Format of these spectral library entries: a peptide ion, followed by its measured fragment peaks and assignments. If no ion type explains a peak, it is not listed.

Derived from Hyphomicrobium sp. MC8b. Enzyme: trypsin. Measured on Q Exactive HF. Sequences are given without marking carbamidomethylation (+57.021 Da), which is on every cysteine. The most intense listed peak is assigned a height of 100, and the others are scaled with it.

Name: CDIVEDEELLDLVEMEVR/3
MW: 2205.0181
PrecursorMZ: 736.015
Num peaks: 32
158.092 10 y1-NH3
175.119 46 y1
185.164 11 internal IV-CO
201.123 24 internal DI-CO
213.160 7 internal IV
229.118 39 internal DI
241.082 8 internal EE-H2O
245.077 12 internal ED
257.160 11 y2-NH3
259.092 12 internal EE
261.090 10 internal EM
274.187 79 y2
276.065 51 b2
328.187 8 internal DIV
342.202 21 internal IVE
356.109 9 internal EDE-H2O
361.155 15 a3
374.120 15 internal EDE
389.148 72 b3
403.233 16 y3
460.222 9 a4
488.214 25 b4
534.271 59 y4
617.261 19 b5
645.299 14 y5-H2O
663.313 100 y5
732.285 17 b6
762.383 93 y6
861.337 15 b7
875.468 53 y7
972.364 9 b8-H2O
990.484 79 y8
Reliability: 99%

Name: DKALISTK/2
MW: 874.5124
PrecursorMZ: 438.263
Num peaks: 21
74.061 5 Imm-T
84.081 53 Imm-K-NH3
86.097 19 Imm-L/I
88.040 8 a1
101.107 2 Imm-K
129.102 100 y1-H2O
130.086 13 y1-NH3
147.113 20 y1
226.119 14 b2-H2O
227.102 3 b2-NH3
230.150 4 y2-H2O
244.129 3 b2
248.160 13 y2
297.156 5 b3-H2O
298.213 2 internal ALI
315.166 5 b3
317.181 2 y3-H2O
335.191 24 y3
448.278 9 y4
561.358 7 y5
632.399 16 y6
Reliability: 99%

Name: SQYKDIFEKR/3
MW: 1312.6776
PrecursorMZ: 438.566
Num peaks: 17
101.071 16 Imm-Q
120.081 100 Imm-F
136.076 59 Imm-Y
175.119 95 y1
216.098 40 b2
244.130 22 internal KD
286.188 12 y2-NH3
290.165 17 y4^2
292.165 14 internal YK
303.214 85 y2
407.191 20 internal YKD
414.245 12 y3-H2O
432.257 54 y3
579.324 72 y4
622.280 13 b5
692.410 39 y5
807.435 75 y6
Reliability: 99%

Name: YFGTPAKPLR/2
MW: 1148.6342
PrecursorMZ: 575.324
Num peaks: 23
84.081 22 Imm-K-NH3
86.097 15 Imm-L/I
120.081 49 Imm-F
131.081 6 internal GT-CO
136.075 100 Imm-Y
141.102 5 internal PA-CO
159.076 14 internal GT
169.098 5 internal PA
175.119 28 y1
283.143 81 a2
297.192 6 internal PAK
306.145 5 internal FGT
311.137 20 b2
341.223 23 y6^2
368.159 11 b3
368.231 13 y3-NH3
385.253 20 y3
513.348 13 y4
584.385 6 y5
681.438 86 y6
821.492 12 y8-H2O
839.507 56 y8
986.575 7 y9
Reliability: 99%

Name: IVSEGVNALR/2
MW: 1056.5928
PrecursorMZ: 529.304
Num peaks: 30
84.045 1 Imm-E-H2O
86.097 100 Imm-L/I
112.087 2 Imm-R-NH3
129.102 9 internal GV-CO
157.096 1 internal GV
158.092 2 y1-NH3
175.119 21 y1
185.165 64 a2
186.087 1 internal NA
187.108 1 internal VS
189.087 5 internal SE-CO
199.070 1 internal SE-H2O
213.159 15 b2
217.082 6 internal SE
271.177 4 y2-NH3
274.103 4 internal SEG
288.204 2 y2
299.170 2 internal NAL
342.174 1 internal GVNA
359.238 4 y3
373.171 1 internal VSEG
456.256 4 y4-NH3
473.283 7 y4
572.351 2 y5
612.351 1 y6-NH3
629.372 24 y6
758.415 8 y7
827.437 3 y8-H2O
845.446 60 y8
944.514 6 y9
Reliability: 99%